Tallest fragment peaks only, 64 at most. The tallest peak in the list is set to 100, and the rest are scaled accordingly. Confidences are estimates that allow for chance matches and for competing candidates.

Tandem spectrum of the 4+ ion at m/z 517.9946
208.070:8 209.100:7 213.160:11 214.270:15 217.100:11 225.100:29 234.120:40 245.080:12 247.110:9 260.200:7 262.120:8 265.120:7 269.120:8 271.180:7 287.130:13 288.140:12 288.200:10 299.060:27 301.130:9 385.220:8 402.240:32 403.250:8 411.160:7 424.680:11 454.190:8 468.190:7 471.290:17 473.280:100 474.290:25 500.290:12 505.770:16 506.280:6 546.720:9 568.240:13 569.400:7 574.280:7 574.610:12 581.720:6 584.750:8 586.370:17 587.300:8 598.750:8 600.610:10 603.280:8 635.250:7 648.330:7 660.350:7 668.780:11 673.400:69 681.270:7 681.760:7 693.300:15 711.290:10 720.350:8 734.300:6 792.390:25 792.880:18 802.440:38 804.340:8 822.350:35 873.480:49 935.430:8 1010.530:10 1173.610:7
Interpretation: unassigned

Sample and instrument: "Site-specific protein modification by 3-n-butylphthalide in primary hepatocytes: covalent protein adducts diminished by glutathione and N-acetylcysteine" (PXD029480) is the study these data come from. This one is from Rattus norvegicus. The peptides result from digestion with trypsin. Data were collected on Q Exactive HF-X.